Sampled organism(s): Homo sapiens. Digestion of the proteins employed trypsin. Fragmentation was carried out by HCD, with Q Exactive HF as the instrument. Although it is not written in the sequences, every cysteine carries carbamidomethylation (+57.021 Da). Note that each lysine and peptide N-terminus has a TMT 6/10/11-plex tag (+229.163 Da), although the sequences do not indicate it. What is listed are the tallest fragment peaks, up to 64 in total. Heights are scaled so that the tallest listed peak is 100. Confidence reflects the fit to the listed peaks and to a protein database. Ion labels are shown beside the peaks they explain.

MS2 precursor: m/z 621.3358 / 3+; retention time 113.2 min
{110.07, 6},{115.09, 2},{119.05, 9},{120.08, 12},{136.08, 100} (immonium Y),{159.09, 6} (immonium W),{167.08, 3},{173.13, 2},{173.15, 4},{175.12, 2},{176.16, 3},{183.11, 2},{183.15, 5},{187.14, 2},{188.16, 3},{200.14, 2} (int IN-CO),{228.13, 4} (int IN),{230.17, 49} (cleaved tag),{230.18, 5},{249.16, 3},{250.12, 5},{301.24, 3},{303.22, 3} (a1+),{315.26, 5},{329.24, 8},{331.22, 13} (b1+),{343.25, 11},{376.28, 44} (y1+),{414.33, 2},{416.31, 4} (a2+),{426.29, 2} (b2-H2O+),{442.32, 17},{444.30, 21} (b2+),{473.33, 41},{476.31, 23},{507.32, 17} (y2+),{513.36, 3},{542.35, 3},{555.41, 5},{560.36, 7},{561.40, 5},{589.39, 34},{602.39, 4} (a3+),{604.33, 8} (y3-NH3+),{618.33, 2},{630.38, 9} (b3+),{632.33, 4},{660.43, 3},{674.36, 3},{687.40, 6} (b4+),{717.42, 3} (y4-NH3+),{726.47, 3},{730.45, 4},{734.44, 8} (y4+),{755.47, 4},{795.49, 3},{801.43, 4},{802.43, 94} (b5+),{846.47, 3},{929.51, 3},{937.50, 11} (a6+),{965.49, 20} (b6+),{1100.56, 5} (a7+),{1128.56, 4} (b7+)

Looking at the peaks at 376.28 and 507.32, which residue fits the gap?
They sit 131.04 apart, and that matches methionine (M) (residue mass 131.04).

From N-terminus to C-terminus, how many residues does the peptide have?
11 residues long.

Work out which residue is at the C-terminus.
Lysine, written K.

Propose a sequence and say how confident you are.
TLWGDYYINMK, 99%

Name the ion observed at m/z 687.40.
The identity of the m/z 687.40 peak is b4+: the first 4 residues (TLWG), charge 1+.

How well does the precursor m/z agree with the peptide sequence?
The error is +0.3 ppm, given a calculated m/z of 621.3356.

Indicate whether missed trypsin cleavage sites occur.
No, none.

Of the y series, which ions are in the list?
y1, y2 and y4.